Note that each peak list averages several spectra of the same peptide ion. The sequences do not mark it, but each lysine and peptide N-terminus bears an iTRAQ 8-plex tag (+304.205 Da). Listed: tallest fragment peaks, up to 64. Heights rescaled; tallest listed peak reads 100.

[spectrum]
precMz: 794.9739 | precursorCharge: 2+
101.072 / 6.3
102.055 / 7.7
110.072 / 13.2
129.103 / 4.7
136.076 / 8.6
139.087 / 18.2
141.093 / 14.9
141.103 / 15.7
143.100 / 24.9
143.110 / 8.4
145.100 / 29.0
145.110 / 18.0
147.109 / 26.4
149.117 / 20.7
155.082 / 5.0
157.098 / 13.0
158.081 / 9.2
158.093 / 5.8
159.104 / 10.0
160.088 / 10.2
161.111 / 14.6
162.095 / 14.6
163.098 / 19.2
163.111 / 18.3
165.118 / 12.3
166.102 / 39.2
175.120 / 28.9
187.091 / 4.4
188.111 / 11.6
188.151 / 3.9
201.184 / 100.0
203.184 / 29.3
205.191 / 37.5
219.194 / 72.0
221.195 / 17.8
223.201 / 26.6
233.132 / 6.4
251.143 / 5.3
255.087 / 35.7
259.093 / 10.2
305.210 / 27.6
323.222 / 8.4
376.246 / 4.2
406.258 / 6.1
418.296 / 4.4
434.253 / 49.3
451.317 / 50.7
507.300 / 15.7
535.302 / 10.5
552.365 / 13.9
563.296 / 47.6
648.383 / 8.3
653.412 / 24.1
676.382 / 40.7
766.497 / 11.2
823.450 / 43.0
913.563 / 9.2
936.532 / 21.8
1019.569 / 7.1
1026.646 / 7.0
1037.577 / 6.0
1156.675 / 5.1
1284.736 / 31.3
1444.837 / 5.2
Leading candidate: EELFITTK
Match confidence: 99%
Other contenders: none in contention
Matched intensity: 32%; From protein: Methylglyoxal reductase DkgA (dkgA, Q46857); Organism: Escherichia coli; Order taken from the database: none
Peak annotations:
- 451.317: y1
- 552.365: y2
- 653.412: y3
- 766.497: y4
- 913.563: y5
- 1026.646: y6
- 434.253: b1
- 563.296: b2
- 676.382: b3
- 823.450: b4
- 936.532: b5
- 1037.577: b6
- 1019.569: b6-H2O
- 406.258: a1
- 535.302: a2
- 648.383: a3
- 102.055: Imm-E
- 305.210: tag ion

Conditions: The sample derives from Escherichia coli. Precursors were fragmented using HCD.